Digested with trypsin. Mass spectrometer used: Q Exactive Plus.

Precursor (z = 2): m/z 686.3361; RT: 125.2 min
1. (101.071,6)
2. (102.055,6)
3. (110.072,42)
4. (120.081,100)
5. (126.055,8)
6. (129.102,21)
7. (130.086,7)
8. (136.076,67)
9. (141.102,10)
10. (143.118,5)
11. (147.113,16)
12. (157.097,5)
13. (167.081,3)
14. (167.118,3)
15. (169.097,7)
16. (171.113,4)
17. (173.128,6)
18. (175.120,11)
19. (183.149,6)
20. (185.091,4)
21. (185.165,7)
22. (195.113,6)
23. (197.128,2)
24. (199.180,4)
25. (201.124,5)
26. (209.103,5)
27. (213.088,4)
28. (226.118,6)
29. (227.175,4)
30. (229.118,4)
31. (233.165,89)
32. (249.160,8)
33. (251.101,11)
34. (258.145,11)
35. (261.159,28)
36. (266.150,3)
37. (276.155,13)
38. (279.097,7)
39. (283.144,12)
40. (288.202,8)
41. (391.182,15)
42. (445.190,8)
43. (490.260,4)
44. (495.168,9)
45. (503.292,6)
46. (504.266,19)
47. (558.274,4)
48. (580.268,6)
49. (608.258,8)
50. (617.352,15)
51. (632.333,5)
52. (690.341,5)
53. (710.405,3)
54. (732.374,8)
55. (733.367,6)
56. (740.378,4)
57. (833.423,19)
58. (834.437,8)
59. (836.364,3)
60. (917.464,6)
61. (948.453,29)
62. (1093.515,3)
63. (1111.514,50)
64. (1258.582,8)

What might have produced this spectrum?
LFYDTDILDEK (confident, 99%)

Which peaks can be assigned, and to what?
147.11 is y1, 276.16 is y2, 391.18 is y3, 504.27 is y4, 617.35 is y5, 732.37 is y6, 833.42 is y7, 948.45 is y8, 1111.51 is y9, 1258.58 is y10, 261.16 is b2, 129.10 is y1-18, 130.09 is y1-17, 258.15 is y2-18, 233.17 is a2, 199.18 is IL-28 internal, 201.12 is DI-28 internal, 227.18 is IL internal, 229.12 is DI internal, 251.10 is YD-28 internal, 279.10 is YD internal, 445.19 is DTDI internal, 495.17 is YDTD internal, 102.06 is imm. E, 120.08 is imm. F, 136.08 is imm. Y

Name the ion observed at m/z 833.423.
The peak at m/z 833.423 belongs to y7, i.e. the last 7 residues (TDILDEK), charge 1+.